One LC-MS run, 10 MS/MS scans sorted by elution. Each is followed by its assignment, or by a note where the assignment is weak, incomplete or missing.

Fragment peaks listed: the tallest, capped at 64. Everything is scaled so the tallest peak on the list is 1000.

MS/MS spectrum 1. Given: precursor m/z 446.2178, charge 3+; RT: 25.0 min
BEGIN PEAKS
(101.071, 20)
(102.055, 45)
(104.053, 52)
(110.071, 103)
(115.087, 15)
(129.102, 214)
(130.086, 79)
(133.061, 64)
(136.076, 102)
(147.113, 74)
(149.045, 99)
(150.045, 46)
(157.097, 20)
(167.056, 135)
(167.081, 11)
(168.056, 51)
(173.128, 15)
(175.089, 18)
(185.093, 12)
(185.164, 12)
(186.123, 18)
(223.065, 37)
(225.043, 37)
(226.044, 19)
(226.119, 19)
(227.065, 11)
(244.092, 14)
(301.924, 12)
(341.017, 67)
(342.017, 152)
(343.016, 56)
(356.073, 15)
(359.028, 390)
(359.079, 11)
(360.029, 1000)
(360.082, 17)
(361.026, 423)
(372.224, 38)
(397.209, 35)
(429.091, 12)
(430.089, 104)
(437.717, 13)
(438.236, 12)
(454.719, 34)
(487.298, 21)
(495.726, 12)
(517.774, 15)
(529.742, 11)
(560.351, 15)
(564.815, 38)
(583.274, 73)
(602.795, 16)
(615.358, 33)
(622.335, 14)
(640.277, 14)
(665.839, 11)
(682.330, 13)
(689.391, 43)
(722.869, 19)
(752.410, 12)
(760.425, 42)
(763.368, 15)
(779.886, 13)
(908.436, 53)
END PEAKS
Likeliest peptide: DQGKPEVGEYSK (prob. 90%)
Calculated mass: 1335.6307 Da
Precursor mass error: +0.7 ppm
Ions assigned: 101.071 [imm(Q)], 102.055 [imm(E)], 129.102 [y1-H2O], 130.086 [y1-NH3], 136.076 [imm(Y)], 147.113 [y1], 227.065 [b2-NH3], 244.092 [b2], 397.209 [y3], 454.719 [y8++], 583.274 [y5], 602.795 [y11-NH3++], 682.330 [y6], 908.436 [y8]

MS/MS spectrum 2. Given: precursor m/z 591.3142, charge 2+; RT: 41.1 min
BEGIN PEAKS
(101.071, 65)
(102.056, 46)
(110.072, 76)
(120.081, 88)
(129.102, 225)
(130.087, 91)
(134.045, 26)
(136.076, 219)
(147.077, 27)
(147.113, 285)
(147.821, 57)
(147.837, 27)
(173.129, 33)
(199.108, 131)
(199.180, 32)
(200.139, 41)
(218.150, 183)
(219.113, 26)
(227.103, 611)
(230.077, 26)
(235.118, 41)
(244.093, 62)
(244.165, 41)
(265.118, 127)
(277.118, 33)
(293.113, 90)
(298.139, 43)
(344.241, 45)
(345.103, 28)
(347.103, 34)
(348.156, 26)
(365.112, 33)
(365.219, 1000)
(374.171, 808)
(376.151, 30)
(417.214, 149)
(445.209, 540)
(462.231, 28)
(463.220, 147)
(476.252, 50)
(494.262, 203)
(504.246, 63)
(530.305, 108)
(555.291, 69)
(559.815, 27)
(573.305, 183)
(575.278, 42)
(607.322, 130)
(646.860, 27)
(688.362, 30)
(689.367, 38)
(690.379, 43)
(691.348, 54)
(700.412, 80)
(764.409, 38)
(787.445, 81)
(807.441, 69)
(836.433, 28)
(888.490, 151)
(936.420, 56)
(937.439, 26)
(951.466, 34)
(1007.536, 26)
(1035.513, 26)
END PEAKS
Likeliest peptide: SSSLSIPHEPK (prob. 90%)
Calculated mass: 1180.6088 Da
Precursor mass error: +4.3 ppm
Ions assigned: 102.056 [imm(E)], 110.072 [imm(H)], 129.102 [y1-H2O], 130.087 [y1-NH3], 147.077 [a2], 147.113 [y1], 244.093 [b3-H2O], 244.165 [y2], 607.322 [y5], 807.441 [y7], 1035.513 [b10]

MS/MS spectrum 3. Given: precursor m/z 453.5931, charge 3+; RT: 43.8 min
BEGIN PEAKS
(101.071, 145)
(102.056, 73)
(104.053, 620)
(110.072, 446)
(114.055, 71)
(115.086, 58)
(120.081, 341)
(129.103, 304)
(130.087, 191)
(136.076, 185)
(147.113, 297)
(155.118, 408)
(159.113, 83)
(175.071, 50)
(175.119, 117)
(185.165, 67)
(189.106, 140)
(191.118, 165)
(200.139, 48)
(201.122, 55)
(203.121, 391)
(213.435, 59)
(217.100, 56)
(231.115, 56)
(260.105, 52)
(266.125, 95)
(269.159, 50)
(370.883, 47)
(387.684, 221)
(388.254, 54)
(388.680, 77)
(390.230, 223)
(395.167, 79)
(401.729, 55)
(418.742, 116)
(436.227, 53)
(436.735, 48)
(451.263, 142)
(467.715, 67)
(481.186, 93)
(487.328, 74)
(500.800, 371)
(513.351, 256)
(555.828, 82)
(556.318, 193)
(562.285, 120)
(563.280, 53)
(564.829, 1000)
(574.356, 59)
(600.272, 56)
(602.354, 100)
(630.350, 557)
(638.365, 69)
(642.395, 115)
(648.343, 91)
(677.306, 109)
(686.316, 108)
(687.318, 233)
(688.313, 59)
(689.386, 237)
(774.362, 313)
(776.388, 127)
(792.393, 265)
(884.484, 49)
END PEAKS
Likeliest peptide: VMQVVREQITR (prob. 99%)
Calculated mass: 1357.7500 Da
Precursor mass error: +5.5 ppm
Ions assigned: 101.071 [imm(Q)], 102.056 [imm(E)], 104.053 [imm(M)], 175.119 [y1], 203.121 [a2], 231.115 [b2], 401.729 [y6++], 451.263 [y7++], 500.800 [y8++], 555.828 [y9-H2O++], 556.318 [y9-NH3++], 564.829 [y9++], 630.350 [y10++], 884.484 [y7-NH3]

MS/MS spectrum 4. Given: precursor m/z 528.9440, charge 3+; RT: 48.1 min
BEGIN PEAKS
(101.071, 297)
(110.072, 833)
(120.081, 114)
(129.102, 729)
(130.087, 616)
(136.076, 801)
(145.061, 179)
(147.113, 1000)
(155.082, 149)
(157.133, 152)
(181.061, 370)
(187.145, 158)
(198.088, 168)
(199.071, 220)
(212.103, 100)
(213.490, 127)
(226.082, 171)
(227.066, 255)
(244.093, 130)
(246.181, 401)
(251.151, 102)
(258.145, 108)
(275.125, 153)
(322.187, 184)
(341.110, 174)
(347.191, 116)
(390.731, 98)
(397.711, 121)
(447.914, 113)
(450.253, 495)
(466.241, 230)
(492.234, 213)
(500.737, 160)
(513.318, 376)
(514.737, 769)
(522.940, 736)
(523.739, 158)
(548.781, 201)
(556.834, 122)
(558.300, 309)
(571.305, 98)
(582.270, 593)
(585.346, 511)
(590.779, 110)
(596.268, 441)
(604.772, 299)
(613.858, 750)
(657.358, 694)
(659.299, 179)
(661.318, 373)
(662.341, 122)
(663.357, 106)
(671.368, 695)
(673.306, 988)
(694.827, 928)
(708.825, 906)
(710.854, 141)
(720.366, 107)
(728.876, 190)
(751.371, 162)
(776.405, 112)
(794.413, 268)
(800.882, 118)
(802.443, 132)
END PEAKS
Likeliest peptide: QDDGGSPIRHYLVK (prob. 99%)
Calculated mass: 1583.8056 Da
Precursor mass error: +2.9 ppm
Ions assigned: 101.071 [a1], 110.072 [imm(H)], 129.102 [y1-H2O], 130.087 [y1-NH3], 136.076 [imm(Y)], 145.061 [GS internal], 147.113 [y1], 226.082 [b2-H2O], 227.066 [b2-NH3], 244.093 [b2], 246.181 [y2], 341.110 [b3-H2O], 447.914 [y12+++], 513.318 [y8++], 522.940 [precursor-H2O+++], 523.739 [b10-NH3++], 556.834 [y9++], 585.346 [y10++], 604.772 [b11-H2O++], 613.858 [y11++], 661.318 [b12-H2O++], 671.368 [y12++], 710.854 [b13-H2O++], 720.366 [y13-NH3++], 728.876 [y13++]

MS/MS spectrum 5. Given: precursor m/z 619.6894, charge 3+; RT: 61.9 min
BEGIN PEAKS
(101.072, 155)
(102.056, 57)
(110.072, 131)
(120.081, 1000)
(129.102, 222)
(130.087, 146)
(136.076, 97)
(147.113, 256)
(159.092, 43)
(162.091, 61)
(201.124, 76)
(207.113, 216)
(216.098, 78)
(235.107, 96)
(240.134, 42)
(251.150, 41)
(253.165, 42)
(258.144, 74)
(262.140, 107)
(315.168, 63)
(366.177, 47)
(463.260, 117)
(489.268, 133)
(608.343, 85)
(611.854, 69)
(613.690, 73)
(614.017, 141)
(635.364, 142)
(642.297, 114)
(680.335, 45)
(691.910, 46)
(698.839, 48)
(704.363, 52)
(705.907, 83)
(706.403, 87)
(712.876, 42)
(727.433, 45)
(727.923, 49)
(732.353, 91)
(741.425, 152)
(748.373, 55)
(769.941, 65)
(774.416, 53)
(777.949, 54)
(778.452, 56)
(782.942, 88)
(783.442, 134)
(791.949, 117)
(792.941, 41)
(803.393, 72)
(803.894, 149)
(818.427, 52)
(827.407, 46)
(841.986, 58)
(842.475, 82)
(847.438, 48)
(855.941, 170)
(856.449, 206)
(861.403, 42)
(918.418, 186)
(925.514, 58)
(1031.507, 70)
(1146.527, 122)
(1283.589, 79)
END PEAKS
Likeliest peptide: LRHLDFLRYPVATQK (prob. 90%)
Calculated mass: 1856.0421 Da
Precursor mass error: +2.3 ppm
Ions assigned: 101.072 [imm(Q)], 110.072 [imm(H)], 120.081 [imm(F)], 129.102 [y1-H2O], 130.087 [y1-NH3], 136.076 [imm(Y)], 147.113 [y1], 251.150 [HL internal], 253.165 [b2-NH3], 258.144 [y2-NH3], 366.177 [HLD internal], 611.854 [y10++], 613.690 [precursor-H2O+++], 614.017 [precursor-NH3+++], 635.364 [b5], 705.907 [b11++], 706.403 [b11++ M+1], 741.425 [b12++], 782.942 [b13-H2O++], 783.442 [b13-NH3++], 791.949 [b13++]
Probably mixed in: FSQVLHDIGENEGGIDK, charge 3, m/z 619.97; its peaks: 235.107 [b2], 262.140 [y2], 489.268 [y5], 732.353 [y7], 827.407 [b7], 861.403 [y8], 918.418 [y9], 1031.507 [y10], 1146.527 [y11], 1283.589 [y12]

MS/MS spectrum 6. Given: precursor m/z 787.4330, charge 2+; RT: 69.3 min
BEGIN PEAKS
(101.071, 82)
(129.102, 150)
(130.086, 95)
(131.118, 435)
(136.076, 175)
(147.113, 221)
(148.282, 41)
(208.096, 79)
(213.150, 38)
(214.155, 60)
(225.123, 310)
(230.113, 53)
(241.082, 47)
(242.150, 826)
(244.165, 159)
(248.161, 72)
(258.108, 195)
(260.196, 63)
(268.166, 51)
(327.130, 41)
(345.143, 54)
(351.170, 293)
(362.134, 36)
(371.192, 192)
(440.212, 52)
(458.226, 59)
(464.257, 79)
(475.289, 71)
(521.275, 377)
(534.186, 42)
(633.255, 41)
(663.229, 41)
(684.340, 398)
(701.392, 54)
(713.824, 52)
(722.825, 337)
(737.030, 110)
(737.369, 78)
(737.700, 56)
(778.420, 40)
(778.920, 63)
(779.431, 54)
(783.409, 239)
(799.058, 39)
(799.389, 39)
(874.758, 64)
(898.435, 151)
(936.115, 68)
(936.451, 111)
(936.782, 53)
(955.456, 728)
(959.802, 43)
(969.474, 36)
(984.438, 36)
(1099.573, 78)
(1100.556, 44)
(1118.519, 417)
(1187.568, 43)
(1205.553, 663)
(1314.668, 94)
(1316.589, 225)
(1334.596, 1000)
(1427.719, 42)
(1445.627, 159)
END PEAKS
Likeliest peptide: ATIQDVLRSDSQLK (prob. 90%)
Calculated mass: 1572.8471 Da
Precursor mass error: +2.7 ppm
Ions assigned: 101.071 [imm(Q)], 129.102 [y1-H2O], 130.086 [y1-NH3], 147.113 [y1], 260.196 [y2], 268.166 [b3-H2O], 475.289 [y4], 701.392 [y12++], 778.420 [precursor-H2O++], 778.920 [precursor-NH3++], 1099.573 [b10], 1314.668 [b12]

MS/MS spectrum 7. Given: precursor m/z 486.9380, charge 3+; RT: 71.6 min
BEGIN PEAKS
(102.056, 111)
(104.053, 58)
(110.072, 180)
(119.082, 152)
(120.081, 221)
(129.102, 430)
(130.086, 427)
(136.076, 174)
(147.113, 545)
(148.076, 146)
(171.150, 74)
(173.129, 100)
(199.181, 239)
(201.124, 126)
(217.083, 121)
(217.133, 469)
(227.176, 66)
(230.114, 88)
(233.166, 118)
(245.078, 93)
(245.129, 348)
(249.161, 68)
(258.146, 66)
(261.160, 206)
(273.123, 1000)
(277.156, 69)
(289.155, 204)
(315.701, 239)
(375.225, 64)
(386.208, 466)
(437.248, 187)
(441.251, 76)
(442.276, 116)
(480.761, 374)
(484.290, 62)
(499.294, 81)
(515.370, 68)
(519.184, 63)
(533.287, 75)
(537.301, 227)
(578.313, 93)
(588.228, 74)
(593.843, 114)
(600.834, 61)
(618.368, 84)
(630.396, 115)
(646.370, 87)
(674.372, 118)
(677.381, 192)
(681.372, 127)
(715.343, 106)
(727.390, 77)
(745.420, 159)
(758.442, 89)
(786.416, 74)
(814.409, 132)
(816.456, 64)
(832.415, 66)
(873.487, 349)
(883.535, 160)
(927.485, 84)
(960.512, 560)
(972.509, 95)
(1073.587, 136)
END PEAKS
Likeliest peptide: TQRLLHSEAYLK (prob. 65%)
Ions assigned: 102.056 [imm(E)], 110.072 [imm(H)], 129.102 [y1-H2O], 130.086 [y1-NH3], 136.076 [imm(Y)], 147.113 [y1], 230.114 [b2], 375.225 [b6++], 386.208 [b3], 480.761 [y8++], 499.294 [b4], 537.301 [y9++], 960.512 [y8], 1073.587 [y9]

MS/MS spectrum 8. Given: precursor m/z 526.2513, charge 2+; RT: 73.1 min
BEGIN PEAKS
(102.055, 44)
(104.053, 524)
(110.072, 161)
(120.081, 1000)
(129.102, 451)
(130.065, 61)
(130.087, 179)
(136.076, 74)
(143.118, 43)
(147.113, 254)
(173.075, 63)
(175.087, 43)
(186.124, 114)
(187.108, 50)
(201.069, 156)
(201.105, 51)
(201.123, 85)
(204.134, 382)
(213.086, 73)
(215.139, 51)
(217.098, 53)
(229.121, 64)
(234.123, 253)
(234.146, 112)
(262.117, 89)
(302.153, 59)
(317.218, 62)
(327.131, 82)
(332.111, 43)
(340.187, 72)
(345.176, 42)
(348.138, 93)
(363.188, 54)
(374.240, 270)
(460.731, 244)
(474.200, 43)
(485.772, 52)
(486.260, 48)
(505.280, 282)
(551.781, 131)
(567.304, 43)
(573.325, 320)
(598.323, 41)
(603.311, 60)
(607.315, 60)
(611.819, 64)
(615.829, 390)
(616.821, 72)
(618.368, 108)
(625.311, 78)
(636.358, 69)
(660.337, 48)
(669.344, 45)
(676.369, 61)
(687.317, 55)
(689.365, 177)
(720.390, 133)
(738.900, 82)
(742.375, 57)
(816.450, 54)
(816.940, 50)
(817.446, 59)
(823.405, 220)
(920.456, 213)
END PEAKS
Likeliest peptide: MPCFPIESK (prob. 99%)
Calculated mass: 1050.4878 Da
Precursor mass error: +0.2 ppm
Ions assigned: 102.055 [imm(E)], 104.053 [imm(M)], 120.081 [imm(F)], 129.102 [y1-H2O], 130.087 [y1-NH3], 147.113 [y1], 201.105 [a2], 234.146 [y2], 332.111 [b3], 340.187 [PIE internal], 345.176 [y3-H2O], 348.138 [PCF internal], 363.188 [y3], 460.731 [y8++], 573.325 [y5], 687.317 [PCFPIE internal], 720.390 [y6], 823.405 [y7], 920.456 [y8]

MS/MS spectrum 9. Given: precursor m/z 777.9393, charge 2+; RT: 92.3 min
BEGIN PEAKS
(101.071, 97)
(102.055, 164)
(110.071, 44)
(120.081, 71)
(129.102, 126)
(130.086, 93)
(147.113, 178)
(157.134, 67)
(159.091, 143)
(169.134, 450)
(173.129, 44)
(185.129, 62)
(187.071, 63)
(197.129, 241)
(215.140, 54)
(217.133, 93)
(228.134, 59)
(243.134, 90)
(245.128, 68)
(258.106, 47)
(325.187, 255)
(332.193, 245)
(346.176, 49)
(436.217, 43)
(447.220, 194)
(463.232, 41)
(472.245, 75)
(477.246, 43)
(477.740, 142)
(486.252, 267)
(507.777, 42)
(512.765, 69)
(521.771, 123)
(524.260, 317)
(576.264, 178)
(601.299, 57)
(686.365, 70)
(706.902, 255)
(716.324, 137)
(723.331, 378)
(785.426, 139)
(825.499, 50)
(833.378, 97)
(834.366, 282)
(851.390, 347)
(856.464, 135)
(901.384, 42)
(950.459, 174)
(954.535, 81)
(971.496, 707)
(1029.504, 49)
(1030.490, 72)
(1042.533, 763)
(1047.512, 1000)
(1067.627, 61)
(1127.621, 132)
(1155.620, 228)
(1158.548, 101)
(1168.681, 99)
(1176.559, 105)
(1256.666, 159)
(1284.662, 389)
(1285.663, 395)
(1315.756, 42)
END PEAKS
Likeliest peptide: AAPFTLEYRVFLK (prob. 90%)
Calculated mass: 1553.8606 Da
Precursor mass error: +2.2 ppm
Ions assigned: 102.055 [imm(E)], 120.081 [imm(F)], 129.102 [y1-H2O], 130.086 [y1-NH3], 147.113 [y1], 706.902 [y11++], 825.499 [y6], 954.535 [y7], 1067.627 [y8], 1168.681 [y9]
Probably mixed in: WERLTVADALEPVQFEDGQK, charge 3, m/z 777.73; its peaks: 332.193 [y3], 447.220 [y4], 576.264 [y5], 686.365 [b5], 723.331 [y6], 785.426 [b6], 851.390 [y7], 856.464 [b7], 950.459 [y8], 971.496 [b8], 1042.533 [b9], 1047.512 [y9], 1155.620 [b10], 1176.559 [y10], 1284.662 [b11]

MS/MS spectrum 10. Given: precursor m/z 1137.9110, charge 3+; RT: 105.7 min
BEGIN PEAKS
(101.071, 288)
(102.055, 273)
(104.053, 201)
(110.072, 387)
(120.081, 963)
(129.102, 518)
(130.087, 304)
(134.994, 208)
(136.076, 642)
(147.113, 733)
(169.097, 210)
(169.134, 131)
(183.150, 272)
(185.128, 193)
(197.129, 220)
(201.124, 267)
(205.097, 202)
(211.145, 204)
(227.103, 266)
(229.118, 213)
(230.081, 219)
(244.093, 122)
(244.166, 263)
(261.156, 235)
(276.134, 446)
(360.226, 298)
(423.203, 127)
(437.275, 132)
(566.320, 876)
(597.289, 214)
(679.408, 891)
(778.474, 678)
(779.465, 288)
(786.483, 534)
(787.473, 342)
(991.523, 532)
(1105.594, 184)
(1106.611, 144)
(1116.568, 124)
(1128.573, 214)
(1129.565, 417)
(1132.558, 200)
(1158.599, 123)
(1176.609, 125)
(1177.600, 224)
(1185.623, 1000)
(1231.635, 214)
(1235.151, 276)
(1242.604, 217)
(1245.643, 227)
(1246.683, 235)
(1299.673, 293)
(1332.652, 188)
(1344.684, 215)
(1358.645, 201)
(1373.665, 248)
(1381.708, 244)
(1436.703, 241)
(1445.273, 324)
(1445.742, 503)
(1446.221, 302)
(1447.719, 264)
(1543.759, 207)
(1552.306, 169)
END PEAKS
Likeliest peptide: GFAFVEYEVPEAAQLALEQMNSVMLGGRNIK (prob. 90%)
Calculated mass: 3410.7003 Da
Precursor mass error: +3.2 ppm
Ions assigned: 101.071 [imm(Q)], 102.055 [imm(E)], 104.053 [imm(M)], 120.081 [imm(F)], 129.102 [y1-H2O], 130.087 [y1-NH3], 136.076 [imm(Y)], 147.113 [y1], 205.097 [b2], 276.134 [b3], 423.203 [b4], 1128.573 [y21-NH3++], 1176.609 [y22-H2O++], 1185.623 [y22++], 1235.151 [y23++], 1299.673 [y24++]

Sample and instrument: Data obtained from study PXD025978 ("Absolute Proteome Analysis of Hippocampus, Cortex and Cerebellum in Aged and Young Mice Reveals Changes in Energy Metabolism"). organism=Mus musculus. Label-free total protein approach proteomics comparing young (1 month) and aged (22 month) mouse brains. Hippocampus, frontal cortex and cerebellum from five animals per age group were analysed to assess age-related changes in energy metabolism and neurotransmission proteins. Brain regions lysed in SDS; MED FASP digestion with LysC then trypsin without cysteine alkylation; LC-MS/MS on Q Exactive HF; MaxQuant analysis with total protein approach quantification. Recorded for this sample: strain: C57BL/10J; extract: SDS lysate, MED FASP LysC and trypsin digest. Proteins were proteolysed with trypsin. The spectra come from Q Exactive HF, and fragmentation was by HCD.